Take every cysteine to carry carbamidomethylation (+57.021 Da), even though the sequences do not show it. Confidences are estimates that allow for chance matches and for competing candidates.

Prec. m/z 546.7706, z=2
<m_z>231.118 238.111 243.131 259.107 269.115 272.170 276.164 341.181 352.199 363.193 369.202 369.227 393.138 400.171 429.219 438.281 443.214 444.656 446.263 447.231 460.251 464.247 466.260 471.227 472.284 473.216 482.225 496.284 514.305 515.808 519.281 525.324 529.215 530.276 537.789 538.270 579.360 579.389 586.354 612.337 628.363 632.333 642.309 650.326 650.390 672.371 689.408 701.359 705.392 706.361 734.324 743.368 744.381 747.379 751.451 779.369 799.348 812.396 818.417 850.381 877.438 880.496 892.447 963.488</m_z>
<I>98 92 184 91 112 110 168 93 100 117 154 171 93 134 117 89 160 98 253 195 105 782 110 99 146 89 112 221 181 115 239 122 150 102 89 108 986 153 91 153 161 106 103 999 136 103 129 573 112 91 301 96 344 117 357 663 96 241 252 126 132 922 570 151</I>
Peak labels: 650.326 = y5 | 464.247 = y4 | 779.369 = y6 | 892.447 = y7 | 276.164 = y2 | 443.214 = b4 | 963.488 = y8
Putative peptide: EALEWSTTR - 99%
Modifications: none
Error: +1.7 ppm
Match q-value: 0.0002
Organism: Brucella abortus
Precursor neutral mass: 1091.527 Da
Order not shown by the fragments: S6-T7, T8-R9

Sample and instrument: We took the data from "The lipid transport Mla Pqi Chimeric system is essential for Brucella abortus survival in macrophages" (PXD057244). Species sampled: Brucella abortus. Recorded for this sample: material: cell lysate; extract: Strep-tag affinity pull-down of MpcA (MagStrep XT beads). The enzyme used for digestion was trypsin. Recorded on timsTOF Pro.